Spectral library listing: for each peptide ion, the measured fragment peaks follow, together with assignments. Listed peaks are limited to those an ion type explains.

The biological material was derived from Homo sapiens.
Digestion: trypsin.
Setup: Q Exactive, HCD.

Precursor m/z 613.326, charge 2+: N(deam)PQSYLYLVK
101.071	83	imm Q
129.102	55	y1-H2O
130.086	41	y1-NH3
136.075	100	imm Y
147.112	92	y1
185.092	87	a2
185.165	16	int. LV-CO
195.075	28	b2-H2O
213.086	44	b2
213.159	8	int. LV
216.097	12	int. QS
226.118	32	int. PQ
246.180	39	y2
249.159	10	int. YL-CO
277.153	20	int. YL
313.152	8	a3
323.134	13	b3-H2O
341.145	24	b3
359.264	28	y3
364.187	12	int. SYL
410.165	12	b4-H2O
428.175	12	b4
440.214	9	int. YLY
498.281	14	y8-H2O^2
522.328	40	y4
527.248	13	int. SYLY
546.803	7	y9-H2O^2
547.301	21	y9-NH3^2
555.812	37	y9^2
635.412	29	y5
704.324	9	b6
798.478	30	y6
885.506	74	y7
996.538	24	y8-NH3
1013.565	28	y8
Est. probability: 99%

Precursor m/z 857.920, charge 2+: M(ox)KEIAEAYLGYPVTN
102.055	14	imm E
133.061	17	y1
136.075	52	imm Y
216.097	10	y2-H2O
217.081	20	y2-NH3
234.107	77	y2
276.135	6	b2
280.165	7	int. PVT-H2O
298.176	35	int. PVT
412.216	15	y4-H2O
413.202	9	y4-NH3
430.228	100	y4
518.261	9	b4
589.294	7	b5
593.293	7	y5
789.371	8	b7
848.918	19	p-H2O^2
849.408	15	p-NH3^2
952.432	12	b8
1065.509	14	b9
1108.530	5	y10-H2O
1122.524	13	b10
1285.611	30	b11
Est. probability: 99%

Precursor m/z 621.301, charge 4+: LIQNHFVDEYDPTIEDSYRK
101.071	17	imm Q
102.055	14	imm E
110.071	24	imm H
120.081	92	imm F
129.102	40	y1-H2O
130.086	13	y1-NH3
136.075	79	imm Y
147.112	30	y1
199.180	100	a2
227.175	26	b2
277.156	8	y4^2
545.779	9	y9-H2O^2
553.310	16	y4
554.784	68	y9^2
612.301	15	y10^2
668.332	24	y5
790.365	8	y19^3
797.374	45	y6
910.459	27	y7
1011.511	15	y8
1096.525	8	b9
1108.558	28	y9
Est. probability: 99%

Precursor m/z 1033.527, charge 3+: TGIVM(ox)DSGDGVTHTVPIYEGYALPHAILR
110.071	8	imm H
136.075	12	imm Y
159.076	6	b2
175.118	18	y1
183.148	13	int. PI-CO
211.143	9	int. PI
244.164	9	a3
247.109	5	int. VM(ox)
272.159	61	b3
288.201	9	y2
293.112	4	int. YE
343.232	8	a4
350.134	6	int. YEG
353.720	14	y6^2
362.137	6	int. VM(ox)D
371.228	15	b4
374.206	10	int. PIY
401.286	5	y3
410.260	4	y7^2
454.264	5	b5-CH4SO
472.322	7	y4
500.251	5	b5-H2O
503.250	11	int. PIYE
518.260	6	b5
560.273	8	int. PIYEG
633.287	7	b6
685.303	16	b14-H2O^2
694.310	12	b14^2
701.871	7	y12^2
706.433	100	y6
734.838	12	b15-H2O^2
743.840	15	b15^2
792.370	5	b16^2
806.940	40	y14^2
819.520	23	y7
848.908	7	b17^2
890.555	31	y8
1027.838	5	p-NH3^3
1053.628	10	y9
1104.093	10	y20^2
1110.640	33	y10
1140.516	6	b22^2
1233.639	13	y23^2
1239.684	17	y11
1291.159	16	y24^2
1356.145	5	y25-NH3^2
1364.674	20	y25^2
1402.746	19	y12
1414.202	9	y26^2
1486.675	21	b15
1612.886	44	y14
Est. probability: 99%

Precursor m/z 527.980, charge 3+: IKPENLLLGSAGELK
102.055	13	imm E
129.102	100	y1-H2O
130.086	16	y1-NH3
147.112	37	y1
216.098	5	int. GSA
240.134	5	int. LGS-H2O
242.186	9	b2
258.143	12	int. LGS
260.196	24	y2
341.146	13	int. PEN
446.261	11	y4
454.230	15	int. PENL
517.294	7	y5
567.314	15	int. PENLL
582.323	12	b5
604.332	18	y6
643.335	9	y7-H2O
661.351	76	y7
678.380	9	b6-NH3
695.406	34	b6
756.414	7	y8-H2O
774.432	55	y8
808.499	17	b7
Est. probability: 99%